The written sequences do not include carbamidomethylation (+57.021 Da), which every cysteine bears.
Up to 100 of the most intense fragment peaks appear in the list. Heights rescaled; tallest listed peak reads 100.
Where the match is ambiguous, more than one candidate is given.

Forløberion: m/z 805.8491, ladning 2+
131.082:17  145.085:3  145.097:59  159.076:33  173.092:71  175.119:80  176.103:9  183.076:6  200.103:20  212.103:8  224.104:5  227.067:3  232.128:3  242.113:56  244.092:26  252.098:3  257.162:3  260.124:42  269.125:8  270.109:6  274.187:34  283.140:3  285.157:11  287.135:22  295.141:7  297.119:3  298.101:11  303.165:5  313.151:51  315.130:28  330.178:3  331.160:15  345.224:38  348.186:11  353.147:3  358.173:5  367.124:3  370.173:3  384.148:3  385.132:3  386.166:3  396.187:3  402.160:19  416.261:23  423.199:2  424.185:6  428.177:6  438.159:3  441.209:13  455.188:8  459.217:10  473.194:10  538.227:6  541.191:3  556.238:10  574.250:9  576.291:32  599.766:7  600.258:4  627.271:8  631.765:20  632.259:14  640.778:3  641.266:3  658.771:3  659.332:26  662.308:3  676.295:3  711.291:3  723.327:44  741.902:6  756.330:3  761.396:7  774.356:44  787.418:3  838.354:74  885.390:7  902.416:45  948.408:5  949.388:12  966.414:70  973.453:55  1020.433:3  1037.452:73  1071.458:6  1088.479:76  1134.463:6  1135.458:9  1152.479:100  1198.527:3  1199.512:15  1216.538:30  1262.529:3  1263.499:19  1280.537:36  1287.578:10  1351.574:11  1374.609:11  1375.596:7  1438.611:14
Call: TASAQDAQDM[Oxidation]CAAVR
Confidence: very strong, 99%
Elemental formula: C61H103N21O26S2
Theoretical neutral mass: 1609.6825 Da
Bonds covered: 13 of 14
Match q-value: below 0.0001
Protein match: Triosephosphate isomerase (tpiA, Q0RH07)
Protein positions: 208-222
Taxon: Frankia alni
Measured neutral mass: 1609.684 Da
Order not fixed by the main ion series: T1-A2
Labelled peaks: 1152.479: y10, 175.119: y1, 1088.479: y10-CH4SO, 838.354: y7, 1037.452: y9, 173.092: b2, 966.414: y8, 145.097: a2, 242.113: b3-H2O, 973.453: y9-CH4SO, 313.151: b4-H2O, 902.416: y8-CH4SO, 774.356: y7-CH4SO, 723.327: y6, 260.124: b3, 345.224: y3, 1280.537: y11, 274.187: y2, 159.076: internal AS, 576.291: y5, 1216.538: y11-CH4SO, 315.130: internal AQD, 659.332: y6-CH4SO, 244.092: internal QD, 416.261: y4, 287.135: internal SAQ, 200.103: internal AQ, 631.765: y11-H2O^2, 402.160: internal SAQD, 1263.499: y11-NH3, 131.082: internal AS-CO, 331.160: b4, 1438.611: y13, 632.259: y11-NH3^2, 441.209: b5-H2O, 949.388: y8-NH3, 1351.574: y12, 1374.609: y13-CH4SO, 556.238: b6-H2O, 459.217: b5, 1287.578: y12-CH4SO, 1135.458: y10-NH3, 574.250: b6, 269.125: internal SAQ-H2O, 627.271: b7-H2O, 1134.463: y10-H2O, 303.165: a4, 948.408: y8-H2O, 358.173: internal ASAQ, 1262.529: y11-H2O, 711.291: y13-NH3^2, 676.295: y12^2, 640.778: y11^2, 1020.433: y9-NH3, 257.162: y2-NH3, 386.166: internal AQDA, 232.128: a3

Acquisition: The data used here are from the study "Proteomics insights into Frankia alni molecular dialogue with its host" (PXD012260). Source organism: Frankia alni ACN14a. Conditions of this sample: strain: ACN14a. Proteolysis was carried out with trypsin. Tandem mass spectra were obtained on Q Exactive.